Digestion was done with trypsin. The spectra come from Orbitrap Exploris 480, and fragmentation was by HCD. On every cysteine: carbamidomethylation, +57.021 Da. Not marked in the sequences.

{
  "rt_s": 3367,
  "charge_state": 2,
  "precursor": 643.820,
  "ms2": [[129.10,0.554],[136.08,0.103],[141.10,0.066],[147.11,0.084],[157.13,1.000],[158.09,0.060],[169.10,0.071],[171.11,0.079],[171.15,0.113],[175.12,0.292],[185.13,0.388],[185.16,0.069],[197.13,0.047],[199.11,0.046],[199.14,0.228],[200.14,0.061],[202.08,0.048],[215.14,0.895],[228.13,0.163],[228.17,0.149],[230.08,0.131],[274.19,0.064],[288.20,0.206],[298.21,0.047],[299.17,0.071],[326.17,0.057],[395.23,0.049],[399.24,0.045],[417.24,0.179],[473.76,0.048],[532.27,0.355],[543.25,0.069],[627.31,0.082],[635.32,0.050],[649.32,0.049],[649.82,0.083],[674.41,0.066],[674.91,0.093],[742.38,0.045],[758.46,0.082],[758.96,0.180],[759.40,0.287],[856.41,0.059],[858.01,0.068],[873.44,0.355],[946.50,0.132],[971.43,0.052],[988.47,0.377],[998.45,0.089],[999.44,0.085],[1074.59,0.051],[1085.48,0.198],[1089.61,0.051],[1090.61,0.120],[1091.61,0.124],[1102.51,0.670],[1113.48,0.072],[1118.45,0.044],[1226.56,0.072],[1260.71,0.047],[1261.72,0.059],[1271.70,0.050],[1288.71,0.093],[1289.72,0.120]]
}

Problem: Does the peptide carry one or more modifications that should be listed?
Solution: Negative.

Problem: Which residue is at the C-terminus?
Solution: Arginine [R].

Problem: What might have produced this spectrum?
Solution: ALNDNNLDELR, very high, 99%

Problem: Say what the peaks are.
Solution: 175.12 = y1 | 288.20 = y2 | 417.24 = y3 | 532.27 = y4 | 759.40 = y6 | 873.44 = y7 | 988.47 = y8 | 1102.51 = y9 | 185.13 = b2 | 299.17 = b3 | 999.44 = b9 | 158.09 = y1-NH3 | 399.24 = y3-H2O | 742.38 = y6-NH3 | 856.41 = y7-NH3 | 971.43 = y8-NH3 | 1085.48 = y9-NH3 | 543.25 = y9-NH3++ | 157.13 = a2 | 202.08 = internal ND-CO | 228.13 = internal LN | 230.08 = internal ND

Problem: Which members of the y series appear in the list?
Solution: y1, y2, y3, y4, y6, y7, y8 and y9.

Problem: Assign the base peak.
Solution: The peak at m/z 157.13 belongs to a2, i.e. the first 2 residues (AL), charge 1+, minus CO.

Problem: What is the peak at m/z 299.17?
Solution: m/z 299.17 is due to b3, that is, the first 3 residues (ALN), charge 1+.